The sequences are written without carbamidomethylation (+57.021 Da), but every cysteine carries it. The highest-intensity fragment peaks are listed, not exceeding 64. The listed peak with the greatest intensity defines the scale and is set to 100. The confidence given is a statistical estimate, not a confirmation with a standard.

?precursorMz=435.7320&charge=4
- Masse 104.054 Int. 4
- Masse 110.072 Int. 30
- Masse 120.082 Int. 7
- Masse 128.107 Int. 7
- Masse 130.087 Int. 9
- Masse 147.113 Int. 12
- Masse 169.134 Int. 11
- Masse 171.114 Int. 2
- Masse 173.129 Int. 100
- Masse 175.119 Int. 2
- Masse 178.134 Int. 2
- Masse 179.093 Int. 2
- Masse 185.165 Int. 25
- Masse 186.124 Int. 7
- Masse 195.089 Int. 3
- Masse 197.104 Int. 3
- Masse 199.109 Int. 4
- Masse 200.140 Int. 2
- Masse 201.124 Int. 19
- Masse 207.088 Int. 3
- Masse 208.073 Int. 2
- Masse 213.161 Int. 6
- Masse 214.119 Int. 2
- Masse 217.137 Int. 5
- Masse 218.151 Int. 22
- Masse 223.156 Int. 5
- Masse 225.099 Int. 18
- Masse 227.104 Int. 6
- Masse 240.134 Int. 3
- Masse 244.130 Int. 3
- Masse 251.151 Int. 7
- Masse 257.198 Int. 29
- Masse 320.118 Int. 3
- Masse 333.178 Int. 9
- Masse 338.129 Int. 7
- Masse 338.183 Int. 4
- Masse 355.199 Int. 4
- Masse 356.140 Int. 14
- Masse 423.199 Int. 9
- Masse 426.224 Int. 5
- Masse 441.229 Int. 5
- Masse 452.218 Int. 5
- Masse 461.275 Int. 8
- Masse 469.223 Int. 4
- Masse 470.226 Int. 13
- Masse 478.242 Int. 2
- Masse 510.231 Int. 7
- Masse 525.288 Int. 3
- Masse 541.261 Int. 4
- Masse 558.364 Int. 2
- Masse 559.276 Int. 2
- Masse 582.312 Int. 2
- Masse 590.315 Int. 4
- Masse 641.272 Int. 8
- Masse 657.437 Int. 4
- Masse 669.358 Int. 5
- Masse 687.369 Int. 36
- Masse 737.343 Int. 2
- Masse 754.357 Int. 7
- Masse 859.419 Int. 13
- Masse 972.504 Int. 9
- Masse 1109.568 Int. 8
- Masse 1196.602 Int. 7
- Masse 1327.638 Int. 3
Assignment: SLVLMSHLGDPEKDAK - 0.99
Modified residues: none; Calculated monoisotopic mass: 1738.8924 Da; Mass error: +3.7 ppm; Share of listed intensity explained: 77%; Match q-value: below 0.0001; Precursor neutral mass: 1738.899 Da; Stretches of unproven order: S1-L2, V3-L4, G9-D10
Assigned peaks:
173.129 → a2
687.369 → y6
110.072 → H immonium
185.165 → int LV-CO
218.151 → y2
201.124 → b2
225.099 → int SH
356.140 → int MSH
470.226 → int DPEK
859.419 → y8
147.113 → y1
333.178 → y3
972.504 → y9
130.087 → y1-NH3
423.199 → int HLGD
1109.568 → y10
461.275 → y4
1196.602 → y11
251.151 → int HL
338.129 → int MSH-H2O
213.161 → int LV
227.104 → int PE
669.358 → y6-H2O
223.156 → int HL-CO
338.183 → int SHL
199.109 → int PE-CO
355.199 → int PEK
469.223 → int LMSH
541.261 → int PEKDA
590.315 → y5
104.054 → M immonium
1327.638 → y12
197.104 → int SH-CO
244.130 → int KD
207.088 → int SH-H2O
200.140 → y2-H2O
478.242 → y9-NH3++
171.114 → int LG

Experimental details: The sample: material: cell pellet. For digestion, trypsin was used. Instrument used: Q Exactive.